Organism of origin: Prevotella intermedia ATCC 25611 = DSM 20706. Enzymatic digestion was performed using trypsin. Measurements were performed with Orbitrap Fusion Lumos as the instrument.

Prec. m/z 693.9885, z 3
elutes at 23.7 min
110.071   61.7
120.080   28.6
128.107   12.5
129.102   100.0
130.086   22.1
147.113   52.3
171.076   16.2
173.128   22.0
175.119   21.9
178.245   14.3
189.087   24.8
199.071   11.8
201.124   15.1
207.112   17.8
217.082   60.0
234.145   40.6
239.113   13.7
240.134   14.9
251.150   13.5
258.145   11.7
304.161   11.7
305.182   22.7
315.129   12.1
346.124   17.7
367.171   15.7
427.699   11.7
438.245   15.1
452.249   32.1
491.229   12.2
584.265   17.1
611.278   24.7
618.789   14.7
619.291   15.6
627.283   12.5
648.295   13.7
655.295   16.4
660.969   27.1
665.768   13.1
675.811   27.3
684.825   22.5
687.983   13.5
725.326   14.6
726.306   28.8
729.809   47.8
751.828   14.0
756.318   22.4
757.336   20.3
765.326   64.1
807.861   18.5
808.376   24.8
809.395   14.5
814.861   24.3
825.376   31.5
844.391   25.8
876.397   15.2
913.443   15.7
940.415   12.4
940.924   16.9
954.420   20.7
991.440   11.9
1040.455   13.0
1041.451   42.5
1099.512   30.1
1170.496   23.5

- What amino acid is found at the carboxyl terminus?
  K = lysine.

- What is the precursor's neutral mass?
  Evaluating 3 × (m/z − 1.00728) gives 2078.944 Da.

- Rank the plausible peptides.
  VTGAHTYGGHGEQM[Dioxidation]AVFASK - 0.90

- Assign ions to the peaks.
  - 129.102: y1-18
- 765.326: b15(2+)
- 110.071: imm H
- 147.113: y1
- 729.809: b14(2+)
- 234.145: y2
- 452.249: y4
- 1099.512: y10
- 120.080: imm F
- 675.811: y13(2+)
- 660.969: y19(3+)
- 844.391: b9
- 814.861: b16(2+)
- 305.182: y3
- 756.318: b15-18(2+)
- 130.086: y1-17
- 173.128: a2
- 757.336: y14(2+)
- 807.861: y15(2+)
- 584.265: b12(2+)
- 940.924: y18(2+)+i
- 367.171: int. TGAH
- 913.443: y8
- 619.291: y11(2+)+i
- 876.397: y16(2+)
- 201.124: b2
- 240.134: b3-18
- 618.789: y11(2+)
- 239.113: int. HT
- 648.295: b13(2+)
- 687.983: p-18(3+)
- 627.283: y18(3+)
- 940.415: y18(2+)
- 491.229: b10(2+)
- 315.129: int. GEQ
- 258.145: b3